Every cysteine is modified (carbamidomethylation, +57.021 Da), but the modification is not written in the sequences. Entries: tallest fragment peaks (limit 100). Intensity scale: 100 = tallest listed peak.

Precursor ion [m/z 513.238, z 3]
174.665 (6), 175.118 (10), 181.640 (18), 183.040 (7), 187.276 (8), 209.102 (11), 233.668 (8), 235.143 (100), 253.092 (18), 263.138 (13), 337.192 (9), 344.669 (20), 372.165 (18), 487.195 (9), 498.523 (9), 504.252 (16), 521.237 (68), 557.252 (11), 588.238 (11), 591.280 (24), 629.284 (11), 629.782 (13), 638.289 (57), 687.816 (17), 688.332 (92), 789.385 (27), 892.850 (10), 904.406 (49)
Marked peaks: 175.118 y1 | 209.102 AH internal | 235.143 a2 | 253.092 HD internal | 263.138 b2 | 344.669 y6(2+) | 372.165 YAH internal | 504.252 y4 | 521.237 y9(2+) | 591.280 y5 | 629.284 y11-H2O(2+) | 629.782 b11-H2O(2+) | 638.289 y11(2+) | 687.816 y12(2+) | 688.332 y6 | 789.385 y7 | 904.406 y8
Peptide: YVYAHDTPSQNSR
Assignment confidence: 0.99
Modified residues: none
Calculated mass: 1536.6957 Da
Cleavages seen: 9 of 12
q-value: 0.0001
Protein match: Monopolar spindle protein 2 (MPS2, P53159)
Location: 330-342
Protein's organism: Saccharomyces cerevisiae
Order not fixed by the main ion series: Y3-A4, Q10-S12

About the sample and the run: Taxon: Saccharomyces cerevisiae. Experimental condition: strain: BY4741; material: isolated vacuoles; genotype: vps35 deletion; time: stationary phase. The digestion used trypsin. Instrument: Orbitrap Eclipse (fragmentation by HCD).